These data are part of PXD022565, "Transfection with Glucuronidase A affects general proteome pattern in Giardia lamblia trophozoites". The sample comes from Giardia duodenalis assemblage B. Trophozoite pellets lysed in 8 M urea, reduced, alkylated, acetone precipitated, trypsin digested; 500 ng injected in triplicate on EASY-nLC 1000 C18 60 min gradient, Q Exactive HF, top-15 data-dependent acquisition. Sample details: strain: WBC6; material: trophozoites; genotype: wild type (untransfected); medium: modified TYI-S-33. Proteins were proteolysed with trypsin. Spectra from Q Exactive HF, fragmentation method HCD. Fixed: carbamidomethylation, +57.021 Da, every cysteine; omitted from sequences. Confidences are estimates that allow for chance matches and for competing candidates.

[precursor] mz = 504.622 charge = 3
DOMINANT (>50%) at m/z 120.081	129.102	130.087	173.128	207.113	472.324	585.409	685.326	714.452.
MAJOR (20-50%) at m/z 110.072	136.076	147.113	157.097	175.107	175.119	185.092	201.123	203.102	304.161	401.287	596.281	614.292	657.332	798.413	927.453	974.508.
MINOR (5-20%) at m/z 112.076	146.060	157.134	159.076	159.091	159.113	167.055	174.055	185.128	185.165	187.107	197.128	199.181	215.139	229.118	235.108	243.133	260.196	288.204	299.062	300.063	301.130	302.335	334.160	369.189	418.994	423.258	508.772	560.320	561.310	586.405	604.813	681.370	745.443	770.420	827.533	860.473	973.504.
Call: RPDGSTALEIALLR
Probability correct: 99%
Bonds covered: 9 of 13
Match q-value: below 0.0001
Ion assignments: y1+ (175.119), y2+ (288.204), b7-H2O++ (334.160), b3+ (369.189), y3+ (401.287), y4+ (472.324), y5+ (585.409), b6-H2O+ (596.281), b6+ (614.292), a7+ (657.332), b7+ (685.326), y6+ (714.452), a8+ (770.420), b8+ (798.413), y7+ (827.533), b9+ (927.453)